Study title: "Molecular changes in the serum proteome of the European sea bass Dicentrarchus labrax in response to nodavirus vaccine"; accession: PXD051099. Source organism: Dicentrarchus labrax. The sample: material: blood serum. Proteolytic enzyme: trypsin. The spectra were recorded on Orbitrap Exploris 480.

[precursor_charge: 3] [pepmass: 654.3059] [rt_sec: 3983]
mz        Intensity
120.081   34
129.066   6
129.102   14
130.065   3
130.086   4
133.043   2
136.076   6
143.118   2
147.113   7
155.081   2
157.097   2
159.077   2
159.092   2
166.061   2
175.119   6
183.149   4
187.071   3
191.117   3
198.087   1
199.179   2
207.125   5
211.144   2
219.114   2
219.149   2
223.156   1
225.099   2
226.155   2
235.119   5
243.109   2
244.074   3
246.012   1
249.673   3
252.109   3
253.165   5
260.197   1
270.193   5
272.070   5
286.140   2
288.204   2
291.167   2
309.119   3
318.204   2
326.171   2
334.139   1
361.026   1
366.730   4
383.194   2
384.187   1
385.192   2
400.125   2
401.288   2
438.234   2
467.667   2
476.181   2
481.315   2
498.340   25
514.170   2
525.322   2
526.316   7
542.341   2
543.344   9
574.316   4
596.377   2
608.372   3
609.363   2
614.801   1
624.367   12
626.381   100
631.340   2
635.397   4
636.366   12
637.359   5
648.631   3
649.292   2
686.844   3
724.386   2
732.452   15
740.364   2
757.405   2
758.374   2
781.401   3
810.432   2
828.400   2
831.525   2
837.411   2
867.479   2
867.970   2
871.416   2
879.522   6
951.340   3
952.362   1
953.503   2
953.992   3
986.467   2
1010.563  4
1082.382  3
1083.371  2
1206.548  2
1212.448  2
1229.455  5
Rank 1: (-17.03)-QC(+57.02)QNWNHMFPHPIIR (99%)
Modifications: cyclisation to pyroglutamate on the N-terminus and carbamidomethylation on C2 | Molecular formula: C88H125N27O21S2 | Precursor mass error: -1.3 ppm | Intensity explained: 34% | Protein: Prothrombin (f2, A0A8C4GZK5) | Protein positions: 132-146 | Organism: Dicentrarchus labrax | Measured neutral mass: 1959.896 Da | Stretches of unproven order: Q1-C2
Fragment matches: 120.08 Imm-F, 133.04 Imm-C(cam), 159.09 Imm-W, 175.12 y1, 244.07 a2, 249.67 y4^2+, 270.19 y2-H2O, 272.07 b2, 288.20 y2, 318.20 y5^2+, 366.73 y6^2+, 400.13 b3, 401.29 y3, 467.67 b7-NH3^2+, 476.18 b7^2+, 481.32 y4-NH3, 498.34 y4, 514.17 b4, 574.32 y9^2+, 631.34 y10^2+, 635.40 y5, 648.63 parent-NH3^3+, 724.39 y11^2+, 732.45 y6, 781.40 y12^2+, 879.52 y7, 951.34 b7, 1010.56 y8, 1082.38 b8, 1212.45 b9-NH3, 1229.46 b9